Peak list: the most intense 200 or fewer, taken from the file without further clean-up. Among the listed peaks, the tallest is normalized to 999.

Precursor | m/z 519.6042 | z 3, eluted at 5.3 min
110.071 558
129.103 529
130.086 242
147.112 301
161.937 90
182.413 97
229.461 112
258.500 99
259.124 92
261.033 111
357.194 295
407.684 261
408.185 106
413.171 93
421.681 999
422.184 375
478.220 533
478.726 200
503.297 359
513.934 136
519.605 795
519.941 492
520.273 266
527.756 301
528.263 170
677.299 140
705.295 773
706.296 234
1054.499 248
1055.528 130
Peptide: RC[Propionamide]ESSAHLVPMKK
How sure: long shot, 35%
Not ruled out: none
Assignments:
| m/z | ion |
|---|---|
| 147.112 | y1 |
| 503.297 | y4 |
| 705.295 | b6 |
| 421.681 | b7^2 |
| 478.220 | b8^2 |
| 1054.499 | b9 |
| 527.756 | b9^2 |
| 129.103 | y1-H2O |
| 130.086 | y1-NH3 |
| 413.171 | b7-NH3^2 |
| 677.299 | a6 |
| 513.934 | prec-NH3^3 |
| 519.605 | prec^3 |
| 357.194 | internal-PMK |
| 110.071 | imm. H |
| 422.184 | b7^2+i |
| 478.726 | b8^2+i |
| 519.941 | prec^3+i |
| 520.273 | prec^3+2i |
| 528.263 | b9^2+i |
| 706.296 | b6+i |

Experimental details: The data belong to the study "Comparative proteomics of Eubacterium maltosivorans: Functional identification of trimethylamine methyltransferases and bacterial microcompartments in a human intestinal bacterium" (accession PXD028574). Source species: Eubacterium maltosivorans. Proteolytic enzyme: trypsin. Peptides were fragmented with HCD and the spectra were recorded on Orbitrap Exploris 480.